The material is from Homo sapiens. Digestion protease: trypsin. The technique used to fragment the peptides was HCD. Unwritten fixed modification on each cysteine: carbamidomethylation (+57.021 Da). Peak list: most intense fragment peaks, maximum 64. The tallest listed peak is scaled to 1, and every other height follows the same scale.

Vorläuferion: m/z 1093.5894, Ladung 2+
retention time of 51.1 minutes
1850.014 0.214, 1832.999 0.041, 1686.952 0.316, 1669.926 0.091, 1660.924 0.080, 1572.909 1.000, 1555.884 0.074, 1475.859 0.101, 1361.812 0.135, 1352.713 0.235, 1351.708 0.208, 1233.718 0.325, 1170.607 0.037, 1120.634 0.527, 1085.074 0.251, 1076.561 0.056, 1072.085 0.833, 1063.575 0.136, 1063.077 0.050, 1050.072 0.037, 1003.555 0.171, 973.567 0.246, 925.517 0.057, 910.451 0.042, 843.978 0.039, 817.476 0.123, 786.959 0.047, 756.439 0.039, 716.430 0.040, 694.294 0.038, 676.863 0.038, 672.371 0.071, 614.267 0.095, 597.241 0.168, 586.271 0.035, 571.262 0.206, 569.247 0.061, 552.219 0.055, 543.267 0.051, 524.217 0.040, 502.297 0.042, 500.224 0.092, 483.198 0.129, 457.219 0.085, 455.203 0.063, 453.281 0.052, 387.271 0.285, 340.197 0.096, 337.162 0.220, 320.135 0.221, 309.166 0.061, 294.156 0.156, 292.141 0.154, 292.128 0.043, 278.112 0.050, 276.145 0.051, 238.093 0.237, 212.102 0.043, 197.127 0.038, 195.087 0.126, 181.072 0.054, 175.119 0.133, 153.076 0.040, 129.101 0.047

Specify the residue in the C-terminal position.
Arginine (R)

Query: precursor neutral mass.
2185.164 Da, found by subtracting 1.00728 from the m/z and multiplying the difference by 2.

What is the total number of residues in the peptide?
Residue count: 19.

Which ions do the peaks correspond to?
y1 at 175.119 | y3 at 387.271 | y4 at 502.297 | y6 at 716.430 | y7 at 817.476 | y9 at 973.567 | y10 at 1120.634 | y11 at 1233.718 | y12 at 1361.812 | y13 at 1475.859 | y14 at 1572.909 | y14++ at 786.959 | y15 at 1686.952 | y15++ at 843.978 | y16 at 1850.014 | y16++ at 925.517 | y18++ at 1003.555 | b1 at 181.072 | b2 at 238.093 | b3 at 337.162 | b4 at 500.224 | b5 at 614.267 | y14-NH3 at 1555.884 | y15-NH3 at 1669.926 | y16-NH3 at 1832.999 | b5-NH3 at 597.241 | b6-NH3 at 694.294 | a1 at 153.076 | a3 at 309.166 | a5 at 586.271 | precursor-NH3++ at 1085.074 | int(NP) at 212.102 | int(YN) at 278.112 | int(PNK) at 340.197 | int(PNKI) at 453.281

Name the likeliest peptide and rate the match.
[+43.0058]-HGVYNPNKIFGVTTLDIVR
Confidence: 0.99

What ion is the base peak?
The ion observed at m/z 1572.909 is y14. It represents the last 14 residues (PNKIFGVTTLDIVR), charge 1+.